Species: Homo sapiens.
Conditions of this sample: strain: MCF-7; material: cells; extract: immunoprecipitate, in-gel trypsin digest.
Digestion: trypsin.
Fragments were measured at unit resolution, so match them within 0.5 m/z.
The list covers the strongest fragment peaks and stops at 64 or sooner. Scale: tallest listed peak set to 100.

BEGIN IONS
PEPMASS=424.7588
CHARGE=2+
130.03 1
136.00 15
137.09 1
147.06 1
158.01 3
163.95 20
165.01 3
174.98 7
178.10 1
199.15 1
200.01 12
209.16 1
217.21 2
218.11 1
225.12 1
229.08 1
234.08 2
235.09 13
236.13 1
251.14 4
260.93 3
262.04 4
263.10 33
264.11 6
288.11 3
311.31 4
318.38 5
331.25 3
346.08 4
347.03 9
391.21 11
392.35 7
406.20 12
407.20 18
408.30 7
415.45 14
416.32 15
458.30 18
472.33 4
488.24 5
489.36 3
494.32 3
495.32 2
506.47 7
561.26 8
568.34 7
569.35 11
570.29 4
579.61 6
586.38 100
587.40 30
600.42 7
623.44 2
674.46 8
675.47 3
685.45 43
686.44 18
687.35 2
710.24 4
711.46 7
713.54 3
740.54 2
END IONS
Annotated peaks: 288.11 is y2 +LR | 458.30 is y4 +GI | 586.38 is y5 +Q | 685.45 is y6 +V | 163.95 is b1 +(+26.02)-H | 263.10 is b2 +V | 391.21 is b3 +Q | 561.26 is b5 +GI | 674.46 is b6 +L | 568.34 is y5-H2O | 569.35 is y5-NH3 | 136.00 is a1 | 235.09 is a2 | 570.29 is y5-NH3 iso1 | 587.40 is y5 iso1 | 675.47 is b6 iso1 | 686.44 is y6 iso1
Candidate: (+26.02)-HVQGILR
Reliability: 80%